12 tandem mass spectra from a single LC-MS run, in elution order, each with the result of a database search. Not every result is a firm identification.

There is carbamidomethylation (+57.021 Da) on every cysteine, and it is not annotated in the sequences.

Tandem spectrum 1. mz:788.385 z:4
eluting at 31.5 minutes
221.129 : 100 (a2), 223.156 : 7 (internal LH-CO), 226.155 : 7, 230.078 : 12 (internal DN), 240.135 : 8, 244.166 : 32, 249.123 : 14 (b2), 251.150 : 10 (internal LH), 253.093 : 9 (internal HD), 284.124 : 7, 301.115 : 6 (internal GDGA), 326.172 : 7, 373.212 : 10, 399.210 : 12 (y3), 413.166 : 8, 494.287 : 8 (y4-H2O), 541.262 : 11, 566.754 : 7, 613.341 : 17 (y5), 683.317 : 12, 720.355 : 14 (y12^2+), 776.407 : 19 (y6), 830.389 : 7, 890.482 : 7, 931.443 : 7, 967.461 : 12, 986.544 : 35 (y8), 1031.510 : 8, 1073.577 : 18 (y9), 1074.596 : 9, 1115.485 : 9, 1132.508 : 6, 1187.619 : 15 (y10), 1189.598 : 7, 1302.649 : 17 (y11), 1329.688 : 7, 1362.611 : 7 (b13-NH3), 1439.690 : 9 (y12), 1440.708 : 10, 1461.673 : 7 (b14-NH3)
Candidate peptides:
- TFGDGALHQSHIDVMVHDNSPLYTIHSR via the M+3 peak	0.90
Elemental formula: C137H207N41O43S
Theoretical neutral mass: 3146.4992 Da
Organism: Trichuris suis
Residues whose order the peaks leave open: T1-F2, G3-V16, P21-L22, T24-I25, H26-R28

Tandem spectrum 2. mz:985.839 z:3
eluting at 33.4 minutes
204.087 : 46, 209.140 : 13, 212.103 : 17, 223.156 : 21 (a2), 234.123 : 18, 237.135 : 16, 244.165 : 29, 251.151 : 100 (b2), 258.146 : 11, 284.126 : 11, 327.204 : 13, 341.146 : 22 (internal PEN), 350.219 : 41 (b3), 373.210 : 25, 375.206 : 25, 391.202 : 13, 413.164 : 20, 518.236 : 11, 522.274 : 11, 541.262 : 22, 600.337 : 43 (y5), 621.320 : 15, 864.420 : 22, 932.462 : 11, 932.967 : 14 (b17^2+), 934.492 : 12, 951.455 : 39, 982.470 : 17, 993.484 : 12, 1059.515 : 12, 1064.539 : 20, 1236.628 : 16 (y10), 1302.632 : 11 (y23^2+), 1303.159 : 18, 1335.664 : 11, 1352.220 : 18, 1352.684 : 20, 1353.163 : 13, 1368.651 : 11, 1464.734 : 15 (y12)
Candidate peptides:
- LHVTSSLNNTTHAIQ(+0.98)VFTEMKPENIK via the M+2 peak	0.35
- LHVTSSLN(+0.98)NTTHAIQVFTEMKPENIK via the M+2 peak	0.10
- LHVTSSLNN(+0.98)TTHAIQVFTEMKPENIK via the M+2 peak	0.10

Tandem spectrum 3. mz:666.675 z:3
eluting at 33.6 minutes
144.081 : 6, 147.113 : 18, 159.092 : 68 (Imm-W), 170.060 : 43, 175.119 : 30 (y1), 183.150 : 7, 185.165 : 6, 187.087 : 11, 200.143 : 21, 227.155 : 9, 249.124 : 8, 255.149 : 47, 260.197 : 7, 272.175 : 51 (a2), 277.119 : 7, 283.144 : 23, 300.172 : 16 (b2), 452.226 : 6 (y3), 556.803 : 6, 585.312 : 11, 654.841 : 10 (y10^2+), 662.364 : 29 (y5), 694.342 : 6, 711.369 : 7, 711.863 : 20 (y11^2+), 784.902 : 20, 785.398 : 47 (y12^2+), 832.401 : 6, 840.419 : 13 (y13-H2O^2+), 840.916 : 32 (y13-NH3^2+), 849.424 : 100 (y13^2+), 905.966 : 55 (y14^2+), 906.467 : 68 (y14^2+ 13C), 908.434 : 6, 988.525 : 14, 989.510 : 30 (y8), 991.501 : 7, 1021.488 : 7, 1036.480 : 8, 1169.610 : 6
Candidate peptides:
- WLQFNYRPTQ(+0.98)PLYNR via the M+1 peak	0.75
- WLQFN(+0.98)YRPTQPLYNR via the M+1 peak	0.10

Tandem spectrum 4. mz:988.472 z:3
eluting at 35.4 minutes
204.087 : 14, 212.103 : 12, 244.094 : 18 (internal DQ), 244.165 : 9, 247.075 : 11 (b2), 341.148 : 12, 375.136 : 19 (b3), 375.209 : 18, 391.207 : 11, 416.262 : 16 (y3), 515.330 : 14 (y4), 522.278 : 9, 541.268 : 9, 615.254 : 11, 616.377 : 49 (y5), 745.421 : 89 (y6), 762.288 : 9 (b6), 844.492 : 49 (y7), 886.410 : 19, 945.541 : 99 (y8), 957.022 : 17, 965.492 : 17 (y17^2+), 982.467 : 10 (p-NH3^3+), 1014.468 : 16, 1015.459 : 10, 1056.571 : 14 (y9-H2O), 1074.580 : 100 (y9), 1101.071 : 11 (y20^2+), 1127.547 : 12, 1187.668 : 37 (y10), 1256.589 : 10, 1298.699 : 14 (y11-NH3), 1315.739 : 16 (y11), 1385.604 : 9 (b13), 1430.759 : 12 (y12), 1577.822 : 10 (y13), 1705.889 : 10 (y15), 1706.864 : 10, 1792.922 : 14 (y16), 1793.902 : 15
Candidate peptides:
- MDQCNLGTIHSGAFDQLETVETVQIR via the M+1 peak	0.99
Elemental formula: C124H200N36O44S2
Theoretical neutral mass: 2961.3961 Da
Organism: Trichuris suis
Residues whose order the peaks leave open: M1-D2, C4-L6, G7-I9, G12-A13, Q24-R26

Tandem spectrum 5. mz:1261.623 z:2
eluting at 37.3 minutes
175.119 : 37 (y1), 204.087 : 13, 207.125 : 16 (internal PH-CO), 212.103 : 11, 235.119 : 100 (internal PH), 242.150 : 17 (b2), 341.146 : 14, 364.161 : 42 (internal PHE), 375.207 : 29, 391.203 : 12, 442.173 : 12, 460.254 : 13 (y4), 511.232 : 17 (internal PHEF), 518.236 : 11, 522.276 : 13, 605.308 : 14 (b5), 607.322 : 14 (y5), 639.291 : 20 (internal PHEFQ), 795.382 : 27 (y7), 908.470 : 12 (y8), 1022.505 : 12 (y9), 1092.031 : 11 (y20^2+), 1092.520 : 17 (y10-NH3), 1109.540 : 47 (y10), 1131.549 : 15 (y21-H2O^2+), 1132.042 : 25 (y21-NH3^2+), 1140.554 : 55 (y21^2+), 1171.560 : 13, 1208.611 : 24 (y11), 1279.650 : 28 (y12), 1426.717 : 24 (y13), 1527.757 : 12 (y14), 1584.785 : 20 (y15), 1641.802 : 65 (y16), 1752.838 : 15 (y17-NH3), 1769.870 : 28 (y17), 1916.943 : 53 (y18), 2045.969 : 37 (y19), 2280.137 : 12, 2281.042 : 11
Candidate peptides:
- LQPHEFQGGTFAVSNLGMFGIDR via the M+1 peak	0.99
Elemental formula: C113H169N31O33S
Theoretical neutral mass: 2520.2220 Da
Residues whose order the peaks leave open: L1-Q2, G17-M18, G20-D22

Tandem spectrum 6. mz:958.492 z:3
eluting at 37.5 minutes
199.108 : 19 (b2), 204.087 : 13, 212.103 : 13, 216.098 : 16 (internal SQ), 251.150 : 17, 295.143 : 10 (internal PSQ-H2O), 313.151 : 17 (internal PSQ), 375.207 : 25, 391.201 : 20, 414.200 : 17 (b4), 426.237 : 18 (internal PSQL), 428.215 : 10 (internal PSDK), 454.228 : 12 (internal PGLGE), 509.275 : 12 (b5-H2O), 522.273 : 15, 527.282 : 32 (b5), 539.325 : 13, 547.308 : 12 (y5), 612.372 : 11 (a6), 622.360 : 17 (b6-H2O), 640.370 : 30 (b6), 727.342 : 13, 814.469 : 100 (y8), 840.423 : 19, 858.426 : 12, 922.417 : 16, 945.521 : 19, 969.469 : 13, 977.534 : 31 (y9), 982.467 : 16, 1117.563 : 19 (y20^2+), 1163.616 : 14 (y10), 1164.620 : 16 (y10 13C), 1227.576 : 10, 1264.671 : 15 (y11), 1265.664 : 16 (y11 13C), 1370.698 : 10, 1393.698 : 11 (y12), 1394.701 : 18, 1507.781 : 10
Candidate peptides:
- TPSQLIPSDKNN(+0.98)ALETWYPGLGELTK	0.45
- TPSQLIPSDKN(+0.98)NALETWYPGLGELTK	0.45
Organism: Trichuris suis

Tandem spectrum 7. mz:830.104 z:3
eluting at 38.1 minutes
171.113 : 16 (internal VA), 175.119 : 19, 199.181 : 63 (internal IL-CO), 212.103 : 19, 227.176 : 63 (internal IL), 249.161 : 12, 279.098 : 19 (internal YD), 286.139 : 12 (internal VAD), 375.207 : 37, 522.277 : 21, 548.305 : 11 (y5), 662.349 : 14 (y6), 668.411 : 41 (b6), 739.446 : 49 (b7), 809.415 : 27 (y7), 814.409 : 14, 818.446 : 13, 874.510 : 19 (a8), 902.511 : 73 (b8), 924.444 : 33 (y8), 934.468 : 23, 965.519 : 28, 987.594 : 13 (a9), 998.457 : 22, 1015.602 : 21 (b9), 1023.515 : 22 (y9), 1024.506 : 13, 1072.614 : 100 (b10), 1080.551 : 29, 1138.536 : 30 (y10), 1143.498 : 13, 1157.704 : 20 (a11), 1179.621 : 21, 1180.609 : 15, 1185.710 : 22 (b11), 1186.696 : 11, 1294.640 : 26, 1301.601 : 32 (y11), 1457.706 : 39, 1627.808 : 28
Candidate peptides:
- RILVADAYLGIYDVDFNSNTVK via the M+2 peak	0.99
Elemental formula: C113H176N28O35
Theoretical neutral mass: 2485.2853 Da
Organism: Trichuris suis
Residues whose order the peaks leave open: R1-D6, S18-K22

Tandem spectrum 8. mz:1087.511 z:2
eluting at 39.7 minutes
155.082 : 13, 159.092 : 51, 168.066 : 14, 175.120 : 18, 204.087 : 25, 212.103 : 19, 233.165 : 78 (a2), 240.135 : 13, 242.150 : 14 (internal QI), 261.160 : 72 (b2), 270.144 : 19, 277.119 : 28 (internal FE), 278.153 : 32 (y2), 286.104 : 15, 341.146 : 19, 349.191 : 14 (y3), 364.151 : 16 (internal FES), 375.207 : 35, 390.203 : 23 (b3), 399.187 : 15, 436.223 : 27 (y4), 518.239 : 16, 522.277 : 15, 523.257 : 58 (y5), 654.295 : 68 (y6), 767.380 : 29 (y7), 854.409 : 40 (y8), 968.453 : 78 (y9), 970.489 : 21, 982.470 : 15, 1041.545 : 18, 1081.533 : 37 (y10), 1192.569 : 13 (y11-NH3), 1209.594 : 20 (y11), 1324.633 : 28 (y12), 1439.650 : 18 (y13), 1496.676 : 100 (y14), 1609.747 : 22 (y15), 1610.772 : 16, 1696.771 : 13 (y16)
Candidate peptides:
- LFESSLGDDQINSLMSSAMK via the M+1 peak	0.99
Elemental formula: C91H149N23O34S2
Theoretical neutral mass: 2172.0079 Da
Residues whose order the peaks leave open: L1-F2, M19-K20

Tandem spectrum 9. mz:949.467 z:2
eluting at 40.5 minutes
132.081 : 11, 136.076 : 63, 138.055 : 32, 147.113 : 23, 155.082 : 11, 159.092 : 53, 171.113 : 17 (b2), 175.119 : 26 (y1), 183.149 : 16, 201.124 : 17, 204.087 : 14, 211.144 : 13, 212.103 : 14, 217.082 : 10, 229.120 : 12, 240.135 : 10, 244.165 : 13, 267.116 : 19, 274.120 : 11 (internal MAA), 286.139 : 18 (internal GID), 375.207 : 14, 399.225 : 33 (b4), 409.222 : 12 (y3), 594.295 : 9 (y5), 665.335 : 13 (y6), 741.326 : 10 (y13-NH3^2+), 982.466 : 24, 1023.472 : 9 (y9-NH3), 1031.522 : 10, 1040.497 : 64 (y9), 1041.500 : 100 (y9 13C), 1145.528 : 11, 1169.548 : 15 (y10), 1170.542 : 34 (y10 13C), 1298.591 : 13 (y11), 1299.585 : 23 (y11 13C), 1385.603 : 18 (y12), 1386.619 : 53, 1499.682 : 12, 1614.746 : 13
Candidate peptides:
- LGIDLSEQ(+0.98)PFMAANSFR via the M+1 peak	0.90
Elemental formula: C84H129N21O27S
Theoretical neutral mass: 1895.9087 Da
Organism: Trichuris suis
Residues whose order the peaks leave open: L1-G2, I3-D4, P9-M11, A13-N14, S15-F16

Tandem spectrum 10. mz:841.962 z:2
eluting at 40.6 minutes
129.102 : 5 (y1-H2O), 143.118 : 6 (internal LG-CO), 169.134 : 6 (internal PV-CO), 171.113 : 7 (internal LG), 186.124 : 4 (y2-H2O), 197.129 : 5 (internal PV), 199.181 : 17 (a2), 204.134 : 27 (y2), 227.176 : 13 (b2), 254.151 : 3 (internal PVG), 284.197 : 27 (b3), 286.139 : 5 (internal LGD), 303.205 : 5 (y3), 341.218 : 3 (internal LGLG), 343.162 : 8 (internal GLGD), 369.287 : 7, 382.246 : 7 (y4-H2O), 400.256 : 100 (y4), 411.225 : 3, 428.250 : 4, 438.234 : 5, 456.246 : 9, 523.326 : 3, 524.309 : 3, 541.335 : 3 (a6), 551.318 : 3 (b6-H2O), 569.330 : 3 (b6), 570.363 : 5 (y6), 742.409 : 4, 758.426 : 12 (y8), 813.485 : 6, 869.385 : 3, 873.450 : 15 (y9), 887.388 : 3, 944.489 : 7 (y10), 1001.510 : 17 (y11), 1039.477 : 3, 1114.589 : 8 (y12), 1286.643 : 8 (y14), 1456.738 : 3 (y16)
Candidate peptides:
- ILGLGDLGAN(+0.98)GMGIPVGK	0.99
Elemental formula: C74H127N19O23S
Theoretical neutral mass: 1681.9073 Da
Residues whose order the peaks leave open: G5-D6, G11-M12, G13-I14, G17-K18

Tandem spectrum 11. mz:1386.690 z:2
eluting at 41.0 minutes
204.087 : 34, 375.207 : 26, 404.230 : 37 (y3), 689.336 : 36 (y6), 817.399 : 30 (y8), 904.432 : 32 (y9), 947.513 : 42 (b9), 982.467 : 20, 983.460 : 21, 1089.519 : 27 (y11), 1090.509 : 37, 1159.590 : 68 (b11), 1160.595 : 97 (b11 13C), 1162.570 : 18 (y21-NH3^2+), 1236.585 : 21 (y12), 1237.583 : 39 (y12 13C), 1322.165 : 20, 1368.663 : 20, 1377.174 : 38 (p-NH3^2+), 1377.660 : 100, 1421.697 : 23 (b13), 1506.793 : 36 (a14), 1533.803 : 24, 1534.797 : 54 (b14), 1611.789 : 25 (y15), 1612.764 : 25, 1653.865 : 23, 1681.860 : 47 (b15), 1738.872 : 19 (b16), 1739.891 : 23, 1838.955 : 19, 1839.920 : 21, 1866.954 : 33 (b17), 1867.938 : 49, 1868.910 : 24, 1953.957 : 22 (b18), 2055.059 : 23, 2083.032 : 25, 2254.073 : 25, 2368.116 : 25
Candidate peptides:
- AGPFGTLFRPDN(+0.98)FIFGQSGAGNNWAK via the M+2 peak	0.90
Elemental formula: C128H180N34O36
Theoretical neutral mass: 2769.3299 Da
Organism: Trichuris suis
Residues whose order the peaks leave open: A1-R9, P10-D11, N12-F13, G19-A20, G21-N23, W24-K26

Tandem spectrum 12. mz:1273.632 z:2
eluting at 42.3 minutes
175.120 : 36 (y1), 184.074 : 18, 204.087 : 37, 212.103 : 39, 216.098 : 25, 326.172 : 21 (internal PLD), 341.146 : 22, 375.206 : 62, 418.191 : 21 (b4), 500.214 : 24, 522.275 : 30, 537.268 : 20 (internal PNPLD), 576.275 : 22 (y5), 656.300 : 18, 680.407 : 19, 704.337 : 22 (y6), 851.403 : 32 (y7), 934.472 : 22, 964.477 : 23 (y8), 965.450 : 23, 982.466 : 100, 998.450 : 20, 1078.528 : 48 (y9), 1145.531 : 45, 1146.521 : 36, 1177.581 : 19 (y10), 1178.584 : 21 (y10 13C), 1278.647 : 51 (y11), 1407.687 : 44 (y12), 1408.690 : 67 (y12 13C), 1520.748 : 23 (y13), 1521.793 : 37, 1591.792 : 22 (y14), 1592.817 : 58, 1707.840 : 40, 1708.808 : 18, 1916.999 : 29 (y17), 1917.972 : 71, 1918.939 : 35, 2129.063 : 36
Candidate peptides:
- TTNTPNPLDAIETVNLFQSQAN(+0.98)R via the M+1 peak	0.50

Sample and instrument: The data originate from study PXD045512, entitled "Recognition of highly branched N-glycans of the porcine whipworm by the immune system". The sample is from Trichuris suis. Digestion: trypsin. Mass spectrometer: Q Exactive.